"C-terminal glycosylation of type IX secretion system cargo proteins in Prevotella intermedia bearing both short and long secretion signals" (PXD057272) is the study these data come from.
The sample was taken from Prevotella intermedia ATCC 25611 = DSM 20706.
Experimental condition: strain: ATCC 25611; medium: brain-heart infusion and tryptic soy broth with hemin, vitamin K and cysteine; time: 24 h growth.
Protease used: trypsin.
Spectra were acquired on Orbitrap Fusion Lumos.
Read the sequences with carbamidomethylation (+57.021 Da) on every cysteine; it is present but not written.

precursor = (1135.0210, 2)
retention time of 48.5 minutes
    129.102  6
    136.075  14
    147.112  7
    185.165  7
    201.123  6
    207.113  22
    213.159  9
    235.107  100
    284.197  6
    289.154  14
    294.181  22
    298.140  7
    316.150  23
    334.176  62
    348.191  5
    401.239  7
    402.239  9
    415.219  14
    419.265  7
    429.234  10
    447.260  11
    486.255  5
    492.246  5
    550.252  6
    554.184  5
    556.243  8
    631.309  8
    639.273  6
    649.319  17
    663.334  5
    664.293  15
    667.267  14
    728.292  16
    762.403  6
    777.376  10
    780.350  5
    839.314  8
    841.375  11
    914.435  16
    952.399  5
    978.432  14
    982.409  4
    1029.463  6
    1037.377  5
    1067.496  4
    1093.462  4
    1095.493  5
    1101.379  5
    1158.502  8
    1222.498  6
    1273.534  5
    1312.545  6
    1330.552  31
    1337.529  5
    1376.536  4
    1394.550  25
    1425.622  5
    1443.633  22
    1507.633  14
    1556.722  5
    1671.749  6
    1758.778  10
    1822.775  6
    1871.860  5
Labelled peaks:
mz,ion
147.112,y(1) +K
294.181,y(2) +F
556.243,y(4) +M(+15.99)D
728.292,y(6) +GD
841.375,y(7) +L
978.432,y(8) +H
1093.462,y(9) +D
1222.498,y(10) +E
1337.529,y(11) +D
1394.550,y(12) +G
1507.633,y(13) +L
1822.775,y(16) +SDI
235.107,b(2) +YA
334.176,b(3) +V
447.260,b(4) +L
649.319,b(6) +SD
762.403,b(7) +I
129.102,y(1)-H2O
492.246,y(4)-CH4SO
664.293,y(6)-CH4SO
777.376,y(7)-CH4SO
914.435,y(8)-CH4SO
1029.463,y(9)-CH4SO
1158.502,y(10)-CH4SO
1273.534,y(11)-CH4SO
1330.552,y(12)-CH4SO
1376.536,y(12)-H2O
1443.633,y(13)-CH4SO
1556.722,y(14)-CH4SO
1671.749,y(15)-CH4SO
1758.778,y(16)-CH4SO
1871.860,y(17)-CH4SO
631.309,b(6)-H2O
207.113,a(2)
419.265,a(4)
185.165,internal-VL-CO
201.123,internal-LS
213.159,internal-VL
284.197,internal-AVL
298.140,internal-LSD-H2O
316.150,internal-LSD
415.219,internal-VLSD
429.234,internal-LSDI
136.075,Y immonium
Putative IDs:
* YAVLSDILGDEDHLGDM(+15.99)DFK, probability 0.99
Mods: oxidation on M17
Mass error: +0.8 ppm
Taxon: Prevotella intermedia
Measured neutral mass: 2268.027 Da